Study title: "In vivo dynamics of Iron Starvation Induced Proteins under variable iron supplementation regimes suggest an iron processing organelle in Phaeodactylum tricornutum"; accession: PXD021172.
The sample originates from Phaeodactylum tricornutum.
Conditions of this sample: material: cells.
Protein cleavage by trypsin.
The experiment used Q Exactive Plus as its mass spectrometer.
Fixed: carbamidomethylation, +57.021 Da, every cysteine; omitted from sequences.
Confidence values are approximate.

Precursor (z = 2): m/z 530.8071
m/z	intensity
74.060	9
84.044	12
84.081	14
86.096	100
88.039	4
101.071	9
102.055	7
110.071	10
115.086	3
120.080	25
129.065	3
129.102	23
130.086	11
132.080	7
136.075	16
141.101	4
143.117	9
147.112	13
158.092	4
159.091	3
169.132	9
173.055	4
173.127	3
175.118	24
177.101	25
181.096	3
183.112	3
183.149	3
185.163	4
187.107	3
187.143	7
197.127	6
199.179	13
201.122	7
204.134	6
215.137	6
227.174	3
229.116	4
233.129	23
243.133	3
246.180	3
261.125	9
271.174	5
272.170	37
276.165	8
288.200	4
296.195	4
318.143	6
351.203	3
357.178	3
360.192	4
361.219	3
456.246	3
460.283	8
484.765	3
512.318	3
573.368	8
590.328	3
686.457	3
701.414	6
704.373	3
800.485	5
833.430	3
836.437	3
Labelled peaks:
  84.081 immonium K-NH3
  86.096 immonium L/I
  88.039 immonium D
  129.102 y1-H2O
  130.086 y1-NH3
  147.112 y1
  197.127 b2-CH4SO
  233.129 a2
  246.180 y2
  261.125 b2
  296.195 b3-CH4SO
  360.192 b3
  460.283 y4
  573.368 y5
  701.414 y7
  800.485 y8
Assignment: M(ox)LVGALDVVK
Posterior probability: 99%
Mods: oxidation on M1 | Elemental formula: C47H85N11O14S | Theoretical neutral mass: 1059.5998 Da | Error: -0.2 ppm | Neutral mass: 1059.600 Da | Order not fixed by the main ion series: M1-L2, G4-A5, D7-V8